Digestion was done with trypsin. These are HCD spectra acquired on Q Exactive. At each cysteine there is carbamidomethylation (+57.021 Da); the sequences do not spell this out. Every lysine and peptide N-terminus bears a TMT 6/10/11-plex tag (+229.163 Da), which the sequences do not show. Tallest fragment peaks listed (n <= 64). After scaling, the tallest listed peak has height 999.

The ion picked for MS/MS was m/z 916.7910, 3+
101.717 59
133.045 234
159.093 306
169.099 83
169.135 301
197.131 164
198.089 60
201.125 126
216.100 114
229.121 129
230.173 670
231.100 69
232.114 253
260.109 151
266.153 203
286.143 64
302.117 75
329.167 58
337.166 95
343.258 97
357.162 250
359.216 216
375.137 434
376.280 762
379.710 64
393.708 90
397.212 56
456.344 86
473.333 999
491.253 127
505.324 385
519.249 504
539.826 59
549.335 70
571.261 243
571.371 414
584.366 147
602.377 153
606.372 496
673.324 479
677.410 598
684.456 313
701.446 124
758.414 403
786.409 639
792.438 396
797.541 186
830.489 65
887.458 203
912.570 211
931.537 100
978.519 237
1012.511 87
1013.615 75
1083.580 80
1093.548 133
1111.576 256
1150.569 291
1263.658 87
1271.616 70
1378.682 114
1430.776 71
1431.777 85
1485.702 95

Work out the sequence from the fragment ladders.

Precursor at m/z 916.7910 and 3+, hence neutral mass 2747.351 Da.

The y ions, taken from the C-terminus, build up from water plus a proton (19.018):
y1 376.280: +357.262 = K(+229.16)
y2 505.324: +129.044 = E
y3 606.372: +101.048 = T
y4 677.410: +71.038 = A
y5 792.438: +115.028 = D
y6 978.519: +186.081 = W
y7 1093.548: +115.029 = D
y8 1150.569: +57.021 = G
y9 1263.658: +113.089 = L/I
y10 1378.682: +115.024 = D
Step from the last y ion to MH+: 1369.68 = a gap that this step does not resolve

b series | from N-terminus | start H+ (1.007):
b1 359.216: +358.209 = E with the terminal +229.16
b2 519.249: +160.033 = C(+57.02)
b4 673.324: +154.075 = a gap (could be G + P, in either order)
b5 786.409: +113.085 = L/I
b7 1012.511: +226.102 = a gap (could be E + P, in either order)
b8 1111.576: +99.065 = V
b9 1271.616: +160.040 = C(+57.02)
b11 1485.702: +214.086 = a gap (could be D + V, in either order)

Joining the ladders at b 1271.616 and y 1378.682: 99.07 = V

Putting the steps together: EC[154.075 Da]L[226.102 Da]VCVDLGDWDATEK. This is not a full sequence. Any L could be I.

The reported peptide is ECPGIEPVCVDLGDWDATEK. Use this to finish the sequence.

- PG: calculated 154.074, observed 154.075
- EP: calculated 226.095, observed 226.102
Calculated mass 2747.319 Da; observed 2747.351 Da.

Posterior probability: 99%
Explained peaks:
| m/z | ion |
|---|---|
| 376.28 | y1 |
| 230.17 | tag ion |
| 786.41 | b5 |
| 677.41 | y4 |
| 519.25 | b2 |
| 606.37 | y3 |
| 673.32 | b4 |
| 375.14 | int. CVD |
| 758.41 | a5 |
| 792.44 | y5 |
| 505.32 | y2 |
| 159.09 | immonium W |
| 169.14 | int. PV-CO |
| 1150.57 | y8 |
| 1111.58 | b8 |
| 232.11 | int. VC-CO |
| 357.16 | int. PVC |
| 571.26 | int. PVCVD |
| 978.52 | y6 |
| 133.05 | immonium C(cam) |
| 359.22 | b1 |
| 197.13 | int. PV |
| 260.11 | int. VC |
| 1093.55 | y7 |
| 229.12 | int. DL |
| 491.25 | a2 |
| 201.13 | int. DL-CO |
| 1378.68 | y10 |
| 1485.70 | b11 |
| 1263.66 | y9 |
| 1012.51 | b7 |
| 1083.58 | a8 |
| 302.12 | int. DW |
| 1271.62 | b9 |
| 231.10 | int. TE |
| 286.14 | int. DLG |
| 397.21 | int. PGIE |
Probable co-eluting peptide: IIDIIDTTGSGDVNTATEVEPK (3+, m/z 916.17): b2 456.34, y2 473.33, b3 571.37, y3 602.38, b4 684.46, y4 701.45, b5 797.54, y5 830.49, b6 912.57, y6 931.54, b7 1013.62, b12 1430.78